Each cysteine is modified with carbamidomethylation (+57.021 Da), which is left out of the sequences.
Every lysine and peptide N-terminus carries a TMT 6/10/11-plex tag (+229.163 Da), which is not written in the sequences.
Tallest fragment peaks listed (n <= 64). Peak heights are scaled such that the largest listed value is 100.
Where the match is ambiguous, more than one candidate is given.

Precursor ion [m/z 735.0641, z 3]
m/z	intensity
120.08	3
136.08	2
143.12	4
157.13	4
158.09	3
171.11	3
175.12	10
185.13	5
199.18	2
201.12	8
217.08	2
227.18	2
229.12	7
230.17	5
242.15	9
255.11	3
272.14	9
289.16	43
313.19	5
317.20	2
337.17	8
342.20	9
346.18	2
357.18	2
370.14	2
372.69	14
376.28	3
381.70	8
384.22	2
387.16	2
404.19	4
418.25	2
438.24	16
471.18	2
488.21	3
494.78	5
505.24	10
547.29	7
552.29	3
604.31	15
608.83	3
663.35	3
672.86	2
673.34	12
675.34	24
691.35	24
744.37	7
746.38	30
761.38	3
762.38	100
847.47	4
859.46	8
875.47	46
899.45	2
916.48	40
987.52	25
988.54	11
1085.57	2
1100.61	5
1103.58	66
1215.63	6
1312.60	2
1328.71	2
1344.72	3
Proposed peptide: STEGSAILDIAGLAAVTDNR
Confidence: 99%
Competing matches: n/a
Modifications: only the fixed ones
Formula: C90[13C]4H160N25[15N]O34
Share of listed intensity explained: 85%
From protein: Intermembrane lipid transfer protein VPS13D (VPS13D, Q5THJ4)
Residues: 3675-3694
Taxon: Homo sapiens
Explained peaks: 143.12: GL-CO internal | 157.13: AI-CO internal | 158.09: y1-NH3 | 171.11: GL internal | 175.12: y1 | 185.13: AI internal | 199.18: IL-CO internal | 201.12: VT internal | 217.08: TD internal | 227.18: IL internal | 229.12: LD internal | 230.17: whole tag | 242.15: IAG internal | 272.14: y2-NH3 | 289.16: y2 | 313.19: AGLA internal | 317.20: b1 | 342.20: ILD internal | 357.18: DIAG internal | 387.16: y3-NH3 | 404.19: y3 | 418.25: b2 | 488.21: y4-NH3 | 505.24: y4 | 547.29: b3 | 663.35: a5 | 673.34: b5-H2O | 675.34: y6 | 691.35: b5 | 744.37: b6-H2O | 746.38: y7 | 762.38: b6 | 847.47: a7 | 859.46: y8 | 875.47: b7 | 899.45: y9-NH3 | 916.48: y9 | 987.52: y10 | 988.54: b8 | 1085.57: b9-H2O | 1100.61: y11 | 1103.58: b9 | 1215.63: y12 | 1328.71: y13 | 1344.72: b12

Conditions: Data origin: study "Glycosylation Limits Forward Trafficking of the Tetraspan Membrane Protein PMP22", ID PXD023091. Organism: Homo sapiens. Recorded for this sample: strain: HEK293; material: cell lysate; treatment: anti-myc co-immunoprecipitation (PMP22 bait); extract: anti-myc immunoprecipitate; method: TMT 6-plex, MudPIT LC-MS/MS. Digest: trypsin. Acquired with HCD fragmentation.